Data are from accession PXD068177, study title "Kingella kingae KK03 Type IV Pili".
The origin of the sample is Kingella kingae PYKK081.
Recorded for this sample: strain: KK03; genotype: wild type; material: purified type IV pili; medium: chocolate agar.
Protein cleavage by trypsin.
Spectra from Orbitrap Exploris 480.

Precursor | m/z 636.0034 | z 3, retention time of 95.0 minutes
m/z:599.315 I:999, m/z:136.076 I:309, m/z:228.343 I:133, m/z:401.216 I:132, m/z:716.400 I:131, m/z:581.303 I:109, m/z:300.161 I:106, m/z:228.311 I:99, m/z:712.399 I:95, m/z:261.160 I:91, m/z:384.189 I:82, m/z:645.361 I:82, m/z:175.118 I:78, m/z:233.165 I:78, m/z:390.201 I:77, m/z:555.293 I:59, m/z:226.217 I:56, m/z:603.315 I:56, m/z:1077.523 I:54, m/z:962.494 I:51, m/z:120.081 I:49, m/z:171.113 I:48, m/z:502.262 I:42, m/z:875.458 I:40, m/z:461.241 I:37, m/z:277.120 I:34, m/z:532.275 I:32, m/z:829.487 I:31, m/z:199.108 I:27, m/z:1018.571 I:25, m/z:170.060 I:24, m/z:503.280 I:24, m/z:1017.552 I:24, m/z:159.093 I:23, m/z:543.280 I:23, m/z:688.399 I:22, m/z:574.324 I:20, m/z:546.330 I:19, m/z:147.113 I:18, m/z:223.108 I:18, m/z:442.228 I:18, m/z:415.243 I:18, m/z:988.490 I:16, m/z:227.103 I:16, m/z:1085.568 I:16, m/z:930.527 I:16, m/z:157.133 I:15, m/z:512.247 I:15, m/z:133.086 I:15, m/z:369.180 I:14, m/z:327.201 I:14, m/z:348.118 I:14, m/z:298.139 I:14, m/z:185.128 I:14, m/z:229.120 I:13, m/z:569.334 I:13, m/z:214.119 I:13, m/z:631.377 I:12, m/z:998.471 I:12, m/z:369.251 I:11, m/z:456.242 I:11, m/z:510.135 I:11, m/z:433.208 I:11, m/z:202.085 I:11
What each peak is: imm F = 120.081, imm Y = 136.076, internal-LA-CO = 157.133, internal-PT-CO = 171.113, y1 = 175.118, internal-LA = 185.128, internal-PT = 199.108, internal-AAA = 214.119, internal-PE = 227.103, internal-LD = 229.120, a2 = 233.165, b2 = 261.160, internal-FE = 277.120, y5^2+ = 300.161, internal-LAAA = 327.201, y3-NH3 = 384.189, b3 = 390.201, y3 = 401.216, internal-FELA = 461.241, y4 = 502.262, a5 = 546.330, b5 = 574.324, y5-H2O = 581.303, y5 = 599.315, b6 = 645.361, a7 = 688.399, y6 = 712.399, b7 = 716.400, b8 = 829.487, y7 = 875.458, y8 = 962.494, y9 = 1077.523
Leading candidate: IFELAAALDSYIPTPER, secure, 99%
PTMs: none
Elemental formula: C88H136N20O27
Calculated mass: 1904.9884 Da
Mass error: -0.0 ppm
Bonds covered: 13 of 16
Species: Kingella kingae